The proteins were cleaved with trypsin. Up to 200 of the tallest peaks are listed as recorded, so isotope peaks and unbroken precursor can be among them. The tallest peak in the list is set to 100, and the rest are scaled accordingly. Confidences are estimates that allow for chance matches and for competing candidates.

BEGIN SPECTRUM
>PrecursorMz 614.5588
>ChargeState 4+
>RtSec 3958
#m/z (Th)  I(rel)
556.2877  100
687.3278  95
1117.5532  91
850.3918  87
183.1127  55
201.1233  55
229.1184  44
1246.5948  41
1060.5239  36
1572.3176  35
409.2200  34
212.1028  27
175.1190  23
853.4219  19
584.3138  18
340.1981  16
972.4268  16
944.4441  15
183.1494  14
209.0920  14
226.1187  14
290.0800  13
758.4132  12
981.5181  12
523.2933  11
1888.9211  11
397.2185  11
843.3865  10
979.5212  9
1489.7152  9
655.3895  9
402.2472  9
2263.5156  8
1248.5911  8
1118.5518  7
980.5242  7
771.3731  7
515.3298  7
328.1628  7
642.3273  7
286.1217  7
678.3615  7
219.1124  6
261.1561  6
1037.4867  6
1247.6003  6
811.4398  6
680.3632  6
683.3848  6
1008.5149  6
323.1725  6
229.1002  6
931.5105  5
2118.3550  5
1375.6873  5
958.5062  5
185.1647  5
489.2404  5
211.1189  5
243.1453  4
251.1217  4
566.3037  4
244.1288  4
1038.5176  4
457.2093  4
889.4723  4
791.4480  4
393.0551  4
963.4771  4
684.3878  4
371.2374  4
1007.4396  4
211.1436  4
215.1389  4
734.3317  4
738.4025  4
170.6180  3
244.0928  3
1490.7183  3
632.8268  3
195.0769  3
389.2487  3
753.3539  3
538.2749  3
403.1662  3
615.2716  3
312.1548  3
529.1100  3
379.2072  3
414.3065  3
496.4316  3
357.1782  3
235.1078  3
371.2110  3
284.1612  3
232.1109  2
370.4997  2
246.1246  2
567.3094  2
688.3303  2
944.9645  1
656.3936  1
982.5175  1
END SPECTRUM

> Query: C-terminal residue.
R = arginine.

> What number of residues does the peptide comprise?
The peptide has 21 residues.

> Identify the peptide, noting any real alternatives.
#1 LDPNKGPMIDKEGPIYMFFSR 0.99

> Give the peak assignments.
- y1, 175.1190
- int. PI-CO, 183.1494
- a2, 201.1233
- int. PI, 211.1436
- int. PN, 212.1028
- int. PM, 229.1002
- b2, 229.1184
- int. FS, 235.1078
- int. NK, 243.1453
- int. DK, 244.1288
- int. GPM, 286.1217
- int. PNK, 340.1981
- int. PNKG, 397.2185
- y3, 409.2200
- int. PMID, 457.2093
- y4-H2O, 538.2749
- y4, 556.2877
- y5, 687.3278
- y5 13C, 688.3303
- y6, 850.3918
- b8, 853.4219
- y7, 963.4771
- y17++, 1008.5149
- y8, 1060.5239
- y9, 1117.5532
- y9 13C, 1118.5518
- y10, 1246.5948
- y10 13C, 1247.6003
- y12, 1489.7152
- y12 13C, 1490.7183
Another precursor seems to contribute: ARPGTTVQFLC(cam)ELSTITGMKGGK (4+, m/z 613.82): y3 261.1561, y4 389.2487, b6 584.3138, y7 678.3615, b7 683.3848, y8 791.4480, b8 811.4398, b9 958.5062, y10 979.5212